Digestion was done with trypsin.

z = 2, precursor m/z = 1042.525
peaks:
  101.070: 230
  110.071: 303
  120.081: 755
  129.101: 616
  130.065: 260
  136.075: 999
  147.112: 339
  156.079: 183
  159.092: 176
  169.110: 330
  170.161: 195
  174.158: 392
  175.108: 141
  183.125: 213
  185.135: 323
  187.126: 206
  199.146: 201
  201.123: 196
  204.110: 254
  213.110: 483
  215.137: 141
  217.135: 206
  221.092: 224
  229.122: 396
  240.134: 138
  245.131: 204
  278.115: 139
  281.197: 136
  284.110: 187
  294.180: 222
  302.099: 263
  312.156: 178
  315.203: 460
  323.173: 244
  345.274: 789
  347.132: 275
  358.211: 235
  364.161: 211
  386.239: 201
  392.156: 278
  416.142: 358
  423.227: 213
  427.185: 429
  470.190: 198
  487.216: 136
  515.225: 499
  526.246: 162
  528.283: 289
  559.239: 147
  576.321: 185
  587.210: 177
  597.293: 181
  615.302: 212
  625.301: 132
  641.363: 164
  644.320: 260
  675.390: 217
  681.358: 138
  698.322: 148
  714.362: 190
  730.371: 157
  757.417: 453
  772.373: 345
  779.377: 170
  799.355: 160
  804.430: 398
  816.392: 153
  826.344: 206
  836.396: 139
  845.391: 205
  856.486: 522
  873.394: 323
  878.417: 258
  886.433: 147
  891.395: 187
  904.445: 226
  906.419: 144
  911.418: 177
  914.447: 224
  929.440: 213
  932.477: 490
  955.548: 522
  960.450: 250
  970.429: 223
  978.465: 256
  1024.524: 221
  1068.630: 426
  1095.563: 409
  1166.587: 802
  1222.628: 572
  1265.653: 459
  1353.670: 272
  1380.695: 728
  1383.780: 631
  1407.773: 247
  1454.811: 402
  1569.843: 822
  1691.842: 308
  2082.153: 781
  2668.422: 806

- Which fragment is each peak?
  147.112 = y1, 201.123 = y2-NH3, 302.099 = b3, 315.203 = y3, 386.239 = y4, 416.142 = b4, 644.320 = y6, 757.417 = y7, 856.486 = y8, 955.548 = y9, 1068.630 = y10, 1383.780 = y13, 1454.811 = y14, 1569.843 = y15

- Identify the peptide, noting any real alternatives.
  {"DGENVDASDLLVVLEEAPAK": "99%"}
Probable co-eluting peptide: YGGNPDVDVAYQYLSFFK, 2+, precursor 1042.00. Ions: 221.092 = b2, 278.115 = b3, 294.180 = y2, 392.156 = b4, 528.283 = y4, 641.363 = y5, 804.430 = y6, 1166.587 = y9, 1265.653 = y10, 1380.695 = y11, 1691.842 = y14